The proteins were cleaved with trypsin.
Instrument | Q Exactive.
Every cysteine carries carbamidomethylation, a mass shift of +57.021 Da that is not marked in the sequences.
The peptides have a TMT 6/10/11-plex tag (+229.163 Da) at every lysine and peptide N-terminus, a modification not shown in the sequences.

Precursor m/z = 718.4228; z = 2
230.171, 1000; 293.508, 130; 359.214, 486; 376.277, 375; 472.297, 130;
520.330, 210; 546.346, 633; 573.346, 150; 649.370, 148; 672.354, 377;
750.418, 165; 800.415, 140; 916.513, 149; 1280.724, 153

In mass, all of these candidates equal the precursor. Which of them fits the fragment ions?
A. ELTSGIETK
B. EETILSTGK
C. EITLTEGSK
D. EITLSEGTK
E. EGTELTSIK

Option C. The b and y ion matches total 4 for A, 2 for B, 8 for C, 5 for D and 2 for E.

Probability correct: 99%
Fragment assignments: {"intact tag": 230.171, "b1": 359.214, "y1": 376.277, "b2": 472.297, "y3": 520.330, "b3": 573.346, "y4": 649.370, "y5": 750.418, "b6": 916.513}